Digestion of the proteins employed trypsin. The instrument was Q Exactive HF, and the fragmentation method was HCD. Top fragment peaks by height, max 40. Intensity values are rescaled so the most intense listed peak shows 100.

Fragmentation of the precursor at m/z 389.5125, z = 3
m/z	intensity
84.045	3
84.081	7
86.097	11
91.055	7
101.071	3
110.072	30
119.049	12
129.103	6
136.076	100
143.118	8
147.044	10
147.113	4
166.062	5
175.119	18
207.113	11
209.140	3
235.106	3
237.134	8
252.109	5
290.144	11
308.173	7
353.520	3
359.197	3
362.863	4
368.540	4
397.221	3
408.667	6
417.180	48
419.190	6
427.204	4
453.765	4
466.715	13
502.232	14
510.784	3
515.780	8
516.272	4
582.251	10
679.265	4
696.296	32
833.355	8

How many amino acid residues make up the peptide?
The peptide has 9 residues.

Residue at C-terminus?
Arginine [R].

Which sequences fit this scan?
#1 YAVHNYEDR	99%

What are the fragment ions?
175.119	y1 +R
290.144	y2 +D
419.190	y3 +E
582.251	y4 +Y
696.296	y5 +N
833.355	y6 +H
417.180	y6++
466.715	y7++ +V
502.232	y8++ +A
235.106	b2 +YA
679.265	y5-NH3
408.667	y6-NH3++
207.113	a2
209.140	internal VH-CO
237.134	internal VH
252.109	internal HN
308.173	internal AVH
84.045	E-H2O immonium
110.072	H immonium
136.076	Y immonium

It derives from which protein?
NAD(P)-binding protein (JAZ07_22905, A0A9E4N7X0, Candidatus Thiodiazotropha), residues 520 to 528; the same sequence is also encoded elsewhere (other genes: 1).

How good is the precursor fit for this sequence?
Calculation gives m/z 389.5124, hence an error of +0.4 ppm.

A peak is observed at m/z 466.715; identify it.
Peak at m/z 466.715, assigned y7++: the last 7 residues (VHNYEDR), charge 2+.

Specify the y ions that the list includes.
y1, y2, y3, y4, y5, y6, y7 and y8.